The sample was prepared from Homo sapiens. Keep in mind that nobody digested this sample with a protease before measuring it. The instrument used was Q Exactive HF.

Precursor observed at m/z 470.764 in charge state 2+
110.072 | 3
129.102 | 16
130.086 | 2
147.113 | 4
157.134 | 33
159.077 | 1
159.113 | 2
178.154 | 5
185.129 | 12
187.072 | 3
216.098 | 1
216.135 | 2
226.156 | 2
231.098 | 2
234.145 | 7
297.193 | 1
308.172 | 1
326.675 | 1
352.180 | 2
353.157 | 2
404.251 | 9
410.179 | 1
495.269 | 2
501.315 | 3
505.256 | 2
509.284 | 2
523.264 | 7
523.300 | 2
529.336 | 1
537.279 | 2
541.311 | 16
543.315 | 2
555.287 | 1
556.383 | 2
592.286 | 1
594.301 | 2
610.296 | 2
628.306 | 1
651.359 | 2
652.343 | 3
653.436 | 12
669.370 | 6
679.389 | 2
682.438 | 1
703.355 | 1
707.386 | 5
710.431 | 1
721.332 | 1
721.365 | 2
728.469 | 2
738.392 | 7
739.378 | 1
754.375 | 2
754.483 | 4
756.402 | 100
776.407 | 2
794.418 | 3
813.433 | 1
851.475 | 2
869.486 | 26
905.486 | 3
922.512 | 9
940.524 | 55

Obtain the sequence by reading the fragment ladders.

The precursor ion (m/z 470.764, charge 2+) has a neutral mass of 939.513 Da.

y-ion ladder, read starting at the C-terminus, from H2O plus a proton (19.018):
y1 147.113: +128.095 = K
y2 234.145: +87.032 = S
y4 404.251: +170.106 = a gap, perhaps A + V, or G + L/I
y5 541.311: +137.060 = H
y6 669.370: +128.059 = Q
y7 756.402: +87.032 = S
y8 869.486: +113.084 = L/I
From the last y ion to the intact peptide (MH+): 71.03 = A

b ladder as read from the N-terminus, with a proton (1.007) as the base:
b2 185.129: +184.122 = a gap, perhaps A + L/I
b ion 537.279: +352.150 = an open gap
b ion 594.301: +57.022 = G
b ion 707.386: +113.085 = L/I
b ion 794.418: +87.032 = S
Beyond the last b ion, up to the whole peptide (MH+, less water): 128.09 = K

The sequence assigned to this spectrum is ALSQHGLSK, and its computed mass is 939.514 Da. These steps cannot tell L from I.

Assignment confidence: 0.99
Explained peaks: 147.113 y1; 234.145 y2; 404.251 y4; 541.311 y5; 669.370 y6; 756.402 y7; 869.486 y8; 185.129 b2; 537.279 b5; 594.301 b6; 707.386 b7; 794.418 b8; 129.102 y1-H2O; 130.086 y1-NH3; 216.135 y2-H2O; 523.300 y5-H2O; 651.359 y6-H2O; 652.343 y6-NH3; 326.675 y6-NH3++; 738.392 y7-H2O; 739.378 y7-NH3; 851.475 y8-H2O; 776.407 b8-H2O; 157.134 a2; 509.284 a5; 679.389 a7; 940.524 p; 216.098 SQ internal; 308.172 HGL internal; 353.157 SQH internal; 410.179 SQHG internal; 110.072 immonium H